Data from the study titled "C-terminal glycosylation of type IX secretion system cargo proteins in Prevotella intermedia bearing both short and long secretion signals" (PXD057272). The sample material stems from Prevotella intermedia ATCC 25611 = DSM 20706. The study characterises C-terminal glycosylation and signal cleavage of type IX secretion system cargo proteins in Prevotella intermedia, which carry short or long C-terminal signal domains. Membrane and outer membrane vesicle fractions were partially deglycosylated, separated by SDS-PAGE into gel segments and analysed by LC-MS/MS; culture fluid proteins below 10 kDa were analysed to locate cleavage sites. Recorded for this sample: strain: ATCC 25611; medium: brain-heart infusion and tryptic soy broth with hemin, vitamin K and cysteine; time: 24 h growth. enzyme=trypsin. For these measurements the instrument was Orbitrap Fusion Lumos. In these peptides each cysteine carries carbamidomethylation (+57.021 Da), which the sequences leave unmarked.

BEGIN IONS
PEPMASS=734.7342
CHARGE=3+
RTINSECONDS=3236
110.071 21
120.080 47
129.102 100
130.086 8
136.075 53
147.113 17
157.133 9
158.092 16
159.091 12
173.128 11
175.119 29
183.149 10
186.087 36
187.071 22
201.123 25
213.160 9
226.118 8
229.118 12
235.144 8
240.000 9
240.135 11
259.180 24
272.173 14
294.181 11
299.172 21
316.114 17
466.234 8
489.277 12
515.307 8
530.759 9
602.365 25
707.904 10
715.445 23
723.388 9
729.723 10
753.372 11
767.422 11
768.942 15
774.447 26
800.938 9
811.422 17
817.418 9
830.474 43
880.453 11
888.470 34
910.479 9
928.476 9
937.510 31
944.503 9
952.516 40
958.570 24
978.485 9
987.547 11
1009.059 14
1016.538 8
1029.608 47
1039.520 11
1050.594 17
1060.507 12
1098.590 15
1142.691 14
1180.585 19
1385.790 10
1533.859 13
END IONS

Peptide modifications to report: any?
Negative.

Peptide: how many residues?
19 residues in total.

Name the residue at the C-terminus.
Arginine (R).

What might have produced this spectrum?
  NAIKNEFNEIAKDILNSLR - 0.99

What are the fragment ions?
ion	m/z
y1	175.12
y4	489.28
y5	602.37
y6	715.45
y7	830.47
y8	958.57
y9	1029.61
y9 2+	515.31
y10	1142.69
y15 2+	888.47
y16 2+	952.52
y17 2+	1009.06
b2	186.09
b3	299.17
b7	817.42
b8 2+	466.23
b9	1060.51
b9 2+	530.76
a2	158.09
int SL-CO	173.13
int SL	201.12
int DI	229.12
F immonium	120.08